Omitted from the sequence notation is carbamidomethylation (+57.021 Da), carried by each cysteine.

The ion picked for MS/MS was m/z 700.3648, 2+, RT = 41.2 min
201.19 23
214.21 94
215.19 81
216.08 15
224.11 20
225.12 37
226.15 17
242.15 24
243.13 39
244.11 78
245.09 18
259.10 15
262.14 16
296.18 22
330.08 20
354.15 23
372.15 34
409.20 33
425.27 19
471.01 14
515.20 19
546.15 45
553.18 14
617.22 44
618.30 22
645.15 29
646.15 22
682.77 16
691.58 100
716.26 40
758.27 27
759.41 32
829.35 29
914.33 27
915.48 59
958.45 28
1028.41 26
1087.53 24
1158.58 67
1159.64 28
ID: QIAEEIVAHFDK
Estimated probability: 0.99
Runners-up: none in contention
Molecular formula: C63H98N16O20
Precursor mass error: +0.5 ppm
Intensity explained: 58%
Bonds covered: 9 of 11
Protein match: Arginine--tRNA ligase (argS, P46906)
Position in protein: 64-75
Species: Bacillus subtilis
Residues whose order the peaks leave open: Q1-I2, D11-K12
Fragment assignments: 691.58: p-H2O++, 214.21: a(2)+, 244.11: y(2)-H2O+, 1158.58: y(10)+, 546.15: y(4)+, 617.22: y(5)+, 716.26: y(6)+, 225.12: b(2)-NH3+, 409.20: y(3)+, 829.35: y(7)+, 958.45: y(8)+, 1159.64: y(10)+ isotope, 242.15: b(2)+, 1087.53: y(9)+, 296.18: b(3)-NH3+, 618.30: y(5)+ isotope, 224.11: b(2)-H2O+, 425.27: b(4)-NH3+, 262.14: y(2)+, 553.18: b(5)-H2O+

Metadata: The sample was taken from Bacillus subtilis subsp. subtilis NCIB 3610 = ATCC 6051 = DSM 10. Sample details: strain: NCIB 3610; material: pellicle biofilm cells; time: 32 h. Protease for the digest: trypsin. The fragments were produced by HCD. Expect fragment mass errors of up to 0.5 m/z.